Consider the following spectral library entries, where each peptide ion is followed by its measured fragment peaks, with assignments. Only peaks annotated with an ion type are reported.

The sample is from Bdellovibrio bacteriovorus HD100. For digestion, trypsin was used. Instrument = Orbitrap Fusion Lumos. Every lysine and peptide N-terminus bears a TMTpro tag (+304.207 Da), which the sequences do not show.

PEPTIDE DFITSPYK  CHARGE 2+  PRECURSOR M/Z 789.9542
305.214	37	whole tag
420.240	59	b1
451.319	48	y1
539.314	11	a2
567.308	46	b2
614.383	8	y2
652.395	19	a3
680.393	44	b3
711.435	100	y3
781.441	40	b4
798.467	55	y4
840.477	7	a5
850.464	23	b5-H2O
868.472	40	b5
881.500	5	y5-H2O
899.515	46	y5
1012.601	8	y6
1100.593	6	a7
1128.585	14	b7
1159.670	13	y7
Assignment confidence: 99%

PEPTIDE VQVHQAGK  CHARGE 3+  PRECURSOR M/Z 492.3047
110.071	63	imm(H)
209.140	2	int. VH-CO
226.164	2	y1^2
237.135	2	int. VH
254.675	4	y2^2
266.125	10	int. HQ
305.214	13	whole tag
365.194	3	int. QVH
376.288	6	a1
384.738	27	b4^2
404.283	36	b1
422.752	12	y5^2
448.768	23	b5^2
451.320	13	y1
504.348	5	a2
508.342	44	y2
527.803	3	y7-NH3^2
532.342	100	b2
579.379	60	y3
603.415	21	a3
631.410	94	b3
690.412	15	y4-NH3
707.438	24	y4
740.473	7	a4
768.470	14	b4
844.497	9	y5
896.527	2	b5
Assignment confidence: 99%